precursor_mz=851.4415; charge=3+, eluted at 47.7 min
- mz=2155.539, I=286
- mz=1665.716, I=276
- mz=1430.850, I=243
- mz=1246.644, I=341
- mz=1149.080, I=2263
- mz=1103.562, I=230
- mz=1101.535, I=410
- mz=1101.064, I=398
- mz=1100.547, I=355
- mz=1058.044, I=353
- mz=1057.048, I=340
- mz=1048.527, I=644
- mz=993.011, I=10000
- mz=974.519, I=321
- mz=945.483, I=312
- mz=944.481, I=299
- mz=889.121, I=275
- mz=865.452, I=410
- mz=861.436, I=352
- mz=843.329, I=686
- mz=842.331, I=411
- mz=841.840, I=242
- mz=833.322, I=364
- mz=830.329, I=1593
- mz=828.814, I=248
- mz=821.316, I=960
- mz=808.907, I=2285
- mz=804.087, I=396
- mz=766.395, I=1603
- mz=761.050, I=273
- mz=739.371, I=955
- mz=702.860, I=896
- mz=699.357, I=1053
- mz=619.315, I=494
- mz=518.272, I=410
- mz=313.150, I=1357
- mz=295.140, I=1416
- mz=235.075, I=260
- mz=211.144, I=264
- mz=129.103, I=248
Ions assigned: 739.37: y7, 702.86: y13²⁺, 808.91: y15²⁺, 865.45: y16²⁺, 944.48: y18²⁺, 993.01: y19²⁺, 1057.05: y20²⁺, 1100.55: y21²⁺, 1149.08: y22²⁺, 804.09: y23³⁺, 1048.53: y20-NH3²⁺, 211.14: int(LP), 295.14: int(PSQ-H2O), 313.15: int(PSQ)
Best hit: AALPSQPGTLPDLSRPPDSYSGLGR (probable)
Modified residues: none
Chemical formula: C111H178N32O37
Calculated monoisotopic mass: 2551.3031 Da
Cleavages seen: 10 of 24
From protein: Transcription factor E2-alpha (TCF3, P15923)
Protein's organism: Homo sapiens
Observed mass: 2551.303 Da

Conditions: The specimen is from Homo sapiens. The method of fragmentation was HCD.